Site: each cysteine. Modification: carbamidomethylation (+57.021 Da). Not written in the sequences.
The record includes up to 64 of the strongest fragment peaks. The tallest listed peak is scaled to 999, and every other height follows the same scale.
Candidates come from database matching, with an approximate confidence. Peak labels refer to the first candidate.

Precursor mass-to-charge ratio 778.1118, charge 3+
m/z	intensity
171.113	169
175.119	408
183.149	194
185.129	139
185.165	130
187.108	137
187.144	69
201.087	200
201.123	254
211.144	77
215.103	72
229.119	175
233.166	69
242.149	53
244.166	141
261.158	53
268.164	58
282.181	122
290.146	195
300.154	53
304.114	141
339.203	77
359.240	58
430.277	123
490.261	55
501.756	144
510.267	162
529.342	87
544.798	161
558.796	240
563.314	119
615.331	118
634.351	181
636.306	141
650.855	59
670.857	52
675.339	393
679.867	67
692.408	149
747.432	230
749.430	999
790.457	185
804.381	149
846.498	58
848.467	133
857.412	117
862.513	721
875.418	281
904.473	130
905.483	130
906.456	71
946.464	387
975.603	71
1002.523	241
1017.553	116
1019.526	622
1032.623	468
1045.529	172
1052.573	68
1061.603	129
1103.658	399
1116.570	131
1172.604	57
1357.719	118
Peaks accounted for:
175.119 y(1)
359.240 y(3)
430.277 y(4)
529.342 y(5)
692.408 y(6)
749.430 y(7)
862.513 y(8)
975.603 y(9)
1032.623 y(10)
1103.658 y(11)
185.129 b(2)
848.467 b(9)
905.483 b(10)
1019.526 b(11)
510.267 b(11)++
1116.570 b(12)
558.796 b(12)++
615.331 b(13)++
650.855 b(14)++
1357.719 b(15)
501.756 b(11)-NH3++
670.857 b(15)-NH3++
171.113 internal VA
183.149 internal PL-CO
201.123 internal EV-CO
211.144 internal PL
229.119 internal EV
242.149 internal LAG
282.181 internal PLA
339.203 internal PLAG
Putative peptide: LAAGVAHEVGNPLAGILGYVALAR
Reliability: secure
Next best: none in contention
Modified residues: none
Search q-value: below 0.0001
Organism: Myxococcus xanthus
Apparently also in the isolation window: LFGSVTALDIAEAVAAEGQSIDR/3 at m/z 778.40, with b(2) 261.158, y(2) 290.146, y(4) 490.261, y(6) 675.339, y(7) 804.381, y(8) 875.418, b(9) 904.473, y(9) 946.464, y(10) 1045.529

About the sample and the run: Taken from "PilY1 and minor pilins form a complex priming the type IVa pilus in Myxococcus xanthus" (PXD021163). This sample is of Myxococcus xanthus DK 1622 origin. The study asks how PilY1 and four minor pilins contribute to type IVa pilus extension in Myxococcus xanthus. Label-free proteomics was used on whole-cell extracts of cells grown on CTT agar and on pull-downs of tagged PilY1.3 or PilW3 against tagged GFP controls, to find interaction partners within the pilus machine. Experimental condition: strain: DK1622 derivative. Proteolysis was carried out with trypsin. Instrument | Q Exactive.